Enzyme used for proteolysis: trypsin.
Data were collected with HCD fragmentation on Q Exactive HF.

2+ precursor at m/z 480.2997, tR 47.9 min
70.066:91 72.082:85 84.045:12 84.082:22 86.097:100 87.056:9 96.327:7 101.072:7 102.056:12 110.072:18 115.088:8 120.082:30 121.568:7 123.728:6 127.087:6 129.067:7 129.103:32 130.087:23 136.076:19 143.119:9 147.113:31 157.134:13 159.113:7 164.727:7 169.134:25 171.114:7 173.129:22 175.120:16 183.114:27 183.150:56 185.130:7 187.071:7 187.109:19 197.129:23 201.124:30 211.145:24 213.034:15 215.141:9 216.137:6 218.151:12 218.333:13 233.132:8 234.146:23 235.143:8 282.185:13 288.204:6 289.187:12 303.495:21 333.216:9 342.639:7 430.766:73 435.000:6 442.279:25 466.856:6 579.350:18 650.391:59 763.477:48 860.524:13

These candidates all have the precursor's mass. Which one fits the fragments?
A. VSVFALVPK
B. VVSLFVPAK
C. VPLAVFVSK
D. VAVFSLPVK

Option: C; peptide: VPLAVFVSK. Compare the matched b and y ions: 4 for A, 4 for B, 9 for C and 4 for D.

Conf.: 99%
Peak annotations: immonium L/I 86.097; immonium P 70.066; immonium V 72.082; y8^2 430.766; y6 650.391; PL-CO internal 183.150; y7 763.477; y1-H2O 129.103; y1 147.113; immonium F 120.082; a2 169.134; PL internal 211.145; b2 197.129; y1-NH3 130.087; y2 234.146; immonium K-NH3 84.082; VS internal 187.109; y5 579.350; y8 860.524; LA-CO internal 157.134; PLA internal 282.185; AV-CO internal 143.119; y3 333.216; AV internal 171.114; LA internal 185.130; VS-CO internal 159.113; y2-H2O 216.137